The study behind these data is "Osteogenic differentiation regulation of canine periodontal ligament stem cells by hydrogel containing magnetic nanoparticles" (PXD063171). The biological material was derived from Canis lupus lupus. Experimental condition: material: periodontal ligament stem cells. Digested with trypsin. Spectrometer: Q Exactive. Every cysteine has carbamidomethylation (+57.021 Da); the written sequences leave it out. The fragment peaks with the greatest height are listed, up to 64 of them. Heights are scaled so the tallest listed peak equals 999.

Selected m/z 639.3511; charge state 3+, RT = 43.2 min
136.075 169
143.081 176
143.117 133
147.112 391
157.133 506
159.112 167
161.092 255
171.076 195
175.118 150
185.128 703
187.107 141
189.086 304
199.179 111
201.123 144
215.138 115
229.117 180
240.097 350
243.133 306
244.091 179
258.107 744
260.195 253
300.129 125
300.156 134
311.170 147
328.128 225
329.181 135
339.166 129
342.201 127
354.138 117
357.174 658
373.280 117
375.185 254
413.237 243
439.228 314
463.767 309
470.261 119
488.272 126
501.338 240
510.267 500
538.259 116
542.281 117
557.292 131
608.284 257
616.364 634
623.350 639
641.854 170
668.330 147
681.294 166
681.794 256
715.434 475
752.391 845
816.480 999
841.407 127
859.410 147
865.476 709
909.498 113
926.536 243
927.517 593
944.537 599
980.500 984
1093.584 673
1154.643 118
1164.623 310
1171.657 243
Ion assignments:
147.112  y1 +K
260.195  y2 +I
373.280  y3 +L
501.338  y4 +Q
616.364  y5 +D
715.434  y6 +V
816.480  y7 +T
944.537  y8 +Q
1171.657  y11 +GGI
189.086  b2 +ST
375.185  b4 +SV
488.272  b5 +I
859.410  b9
926.536  y8-H2O
927.517  y8-NH3
463.767  y8-H2O 2+
1154.643  y11-NH3
641.854  y12-NH3 2+
171.076  b2-H2O
258.107  b3-H2O
357.174  b4-H2O
470.261  b5-H2O
841.407  b9-H2O
161.092  a2
159.112  int(SV-CO)
187.107  int(SV)
201.123  int(TV)
215.138  int(IE-CO)
243.133  int(IE)
244.091  int(DQ)
311.170  int(QTV-H2O)
329.181  int(QTV)
342.201  int(VIE)
ID: STSVIEQGGIQTVDQLIK, firm, 99%
Modifications: none
Calculated monoisotopic mass: 1915.0262 Da
Share of listed intensity explained: 50%
Backbone bonds with an ion: 13 of 17
Species: Canis lupus